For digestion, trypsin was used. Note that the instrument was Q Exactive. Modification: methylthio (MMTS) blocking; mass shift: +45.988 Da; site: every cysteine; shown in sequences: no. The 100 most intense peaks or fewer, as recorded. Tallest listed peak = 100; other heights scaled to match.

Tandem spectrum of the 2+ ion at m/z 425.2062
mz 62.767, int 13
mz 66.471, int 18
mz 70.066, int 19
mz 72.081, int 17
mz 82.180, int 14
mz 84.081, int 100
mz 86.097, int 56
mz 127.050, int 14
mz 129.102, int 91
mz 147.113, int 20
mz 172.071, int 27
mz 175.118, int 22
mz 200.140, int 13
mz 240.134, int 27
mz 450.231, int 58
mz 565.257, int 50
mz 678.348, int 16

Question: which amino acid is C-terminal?
R, arginine.

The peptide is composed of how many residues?
Its length is 8 residues.

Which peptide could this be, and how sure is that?
GNLDSSTR
Certainty: 99%

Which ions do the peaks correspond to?
ion	m/z
imm(L/I)	86.10
b2	172.07
y1	175.12
y4	450.23
y5	565.26
y6	678.35

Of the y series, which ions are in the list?
y1, y4, y5 and y6.

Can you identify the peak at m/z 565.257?
m/z 565.257: y5, the last 5 residues (DSSTR), charge 1+.

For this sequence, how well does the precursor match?
We calculate m/z 425.2067, so the error is -1.1 ppm.

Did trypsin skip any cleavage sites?
Zero.